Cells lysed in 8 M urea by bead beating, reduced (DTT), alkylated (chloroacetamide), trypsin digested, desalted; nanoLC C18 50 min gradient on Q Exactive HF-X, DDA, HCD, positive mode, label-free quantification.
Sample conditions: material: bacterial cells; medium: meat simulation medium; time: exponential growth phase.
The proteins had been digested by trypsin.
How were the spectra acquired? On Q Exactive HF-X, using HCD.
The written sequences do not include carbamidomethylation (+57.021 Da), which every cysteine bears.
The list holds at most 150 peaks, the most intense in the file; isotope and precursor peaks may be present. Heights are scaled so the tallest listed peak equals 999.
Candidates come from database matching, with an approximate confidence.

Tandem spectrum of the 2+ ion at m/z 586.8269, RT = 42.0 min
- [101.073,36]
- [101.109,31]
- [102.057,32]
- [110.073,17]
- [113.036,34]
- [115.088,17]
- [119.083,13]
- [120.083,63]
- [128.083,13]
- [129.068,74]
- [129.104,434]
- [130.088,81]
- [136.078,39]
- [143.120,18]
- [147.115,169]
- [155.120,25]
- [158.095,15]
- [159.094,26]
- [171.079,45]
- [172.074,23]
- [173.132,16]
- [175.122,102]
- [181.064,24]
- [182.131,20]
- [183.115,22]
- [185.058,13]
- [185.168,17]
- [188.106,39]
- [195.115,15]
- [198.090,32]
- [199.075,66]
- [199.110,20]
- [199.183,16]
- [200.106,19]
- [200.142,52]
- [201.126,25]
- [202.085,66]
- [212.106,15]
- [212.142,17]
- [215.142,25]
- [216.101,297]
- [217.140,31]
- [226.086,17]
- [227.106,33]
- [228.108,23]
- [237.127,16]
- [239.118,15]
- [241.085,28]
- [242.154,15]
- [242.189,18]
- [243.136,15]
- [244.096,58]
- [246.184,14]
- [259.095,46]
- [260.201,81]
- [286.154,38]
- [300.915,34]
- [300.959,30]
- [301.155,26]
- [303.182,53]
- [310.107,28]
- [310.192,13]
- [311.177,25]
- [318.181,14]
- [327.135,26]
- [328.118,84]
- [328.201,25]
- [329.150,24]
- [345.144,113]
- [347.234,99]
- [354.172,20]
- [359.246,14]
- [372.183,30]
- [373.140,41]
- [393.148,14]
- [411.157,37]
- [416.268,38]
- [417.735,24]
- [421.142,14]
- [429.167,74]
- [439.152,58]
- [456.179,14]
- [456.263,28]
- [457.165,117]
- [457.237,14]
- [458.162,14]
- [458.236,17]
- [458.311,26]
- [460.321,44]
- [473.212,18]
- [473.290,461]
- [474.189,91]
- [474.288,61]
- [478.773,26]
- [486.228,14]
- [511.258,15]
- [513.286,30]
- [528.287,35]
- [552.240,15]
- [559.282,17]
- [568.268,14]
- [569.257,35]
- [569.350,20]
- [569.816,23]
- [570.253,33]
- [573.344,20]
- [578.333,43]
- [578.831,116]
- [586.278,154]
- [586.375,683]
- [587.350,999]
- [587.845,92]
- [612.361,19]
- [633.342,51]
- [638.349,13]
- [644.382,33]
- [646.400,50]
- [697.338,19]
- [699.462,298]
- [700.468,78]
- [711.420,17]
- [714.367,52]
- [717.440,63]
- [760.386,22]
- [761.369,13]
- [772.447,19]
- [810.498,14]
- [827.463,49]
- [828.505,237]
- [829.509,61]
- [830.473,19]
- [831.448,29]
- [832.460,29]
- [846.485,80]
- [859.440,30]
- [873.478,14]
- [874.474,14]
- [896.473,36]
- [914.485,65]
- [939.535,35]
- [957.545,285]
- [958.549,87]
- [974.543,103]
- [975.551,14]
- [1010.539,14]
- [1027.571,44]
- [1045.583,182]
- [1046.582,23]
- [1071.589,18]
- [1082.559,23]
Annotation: y1 +R (175.12) | y2 +Q (303.18) | y3 +L (416.27) | y4 +G (473.29) | y6 +IL (699.46) | y7 +E (828.51) | y8 +E (957.55) | y9 +N (1071.59) | b2 +TN (216.10) | b3 +E (345.14) | b4 +E (474.19) | y1-NH3 (158.10) | y2-NH3 (286.15) | y4-NH3 (456.26) | y5-NH3 (569.35) | y7-H2O (810.50) | y8-H2O (939.54) | b2-H2O (198.09) | b2-NH3 (199.08) | b3-H2O (327.14) | b3-NH3 (328.12) | b4-H2O (456.18) | b4-NH3 (457.17) | b5-NH3 (570.25) | a2 (188.11) | int(EI-CO) (215.14) | int(NE-H2O) (226.09) | int(EE-H2O) (241.09) | int(LQ) (242.15) | int(EI) (243.14) | int(NE) (244.10) | int(EE) (259.10) | int(EEI-H2O) (354.17) | int(EEI) (372.18) | int(NEE) (373.14) | int(NEEI) (486.23) | imm Q (101.07) | imm E (102.06) | y6 isotope (700.47) | y7 isotope (829.51) | y8 isotope (958.55)
Candidate sequences:
1) TNEEILGLQR | 99%
PTMs: none; Molecular formula: C49H85N15O18; Error: +16.7 ppm; Share of listed intensity explained: 35%; Protein match: Prepilin-type N-terminal cleavage/methylation domain-containing protein (CKN69_06310, A0A5F0MVR1); Position in protein: 136-145; Residues whose order the peaks leave open: none
Likely also present: KAQEAWLSLK (2+, m/z 587.35): y1 (147.12) | b2 (200.14) | y2 (260.20) | b3 (328.20) | y3 (347.23) | y4 (460.32) | b5 (528.29) | y5 (646.40) | b6 (714.37) | y6 (717.44) | y7 (846.49) | b8 (914.49) | y8 (974.54) | b9 (1027.57) | y9 (1045.58)